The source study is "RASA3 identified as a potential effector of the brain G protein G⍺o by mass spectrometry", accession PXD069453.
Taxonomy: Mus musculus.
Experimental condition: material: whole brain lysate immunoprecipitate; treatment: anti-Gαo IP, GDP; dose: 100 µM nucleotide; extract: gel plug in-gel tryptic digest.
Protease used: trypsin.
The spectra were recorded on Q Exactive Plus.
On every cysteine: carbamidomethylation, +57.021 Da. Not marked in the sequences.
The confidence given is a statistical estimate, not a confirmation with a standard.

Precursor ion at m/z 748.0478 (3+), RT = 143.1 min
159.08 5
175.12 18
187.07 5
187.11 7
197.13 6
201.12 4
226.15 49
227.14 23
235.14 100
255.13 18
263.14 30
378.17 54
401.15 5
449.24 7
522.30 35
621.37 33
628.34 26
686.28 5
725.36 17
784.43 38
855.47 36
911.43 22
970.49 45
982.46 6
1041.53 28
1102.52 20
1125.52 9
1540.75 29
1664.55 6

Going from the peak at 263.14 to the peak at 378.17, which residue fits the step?
Subtraction gives 115.03, which matches the residue mass of aspartate (D) (115.03).

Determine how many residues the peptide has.
20 amino acid residues.

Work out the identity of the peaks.
- 175.12: y1 +R
- 522.30: y4 +TFV
- 621.37: y5 +V
- 784.43: y6 +Y
- 855.47: y7 +A
- 970.49: y8 +D
- 1041.53: y9 +A
- 1540.75: y14
- 263.14: b2 +YV
- 378.17: b3 +D
- 1102.52: b10
- 911.43: b17^2
- 235.14: a2
- 159.08: int(AD-28)
- 187.07: int(AD)
- 197.13: int(VP)
- 201.12: int(VT)
- 226.15: int(PK)
- 401.15: int(PGMD)

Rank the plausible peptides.
YVDVPKPGMDVADAYVTFVR
Assignment confidence: 99%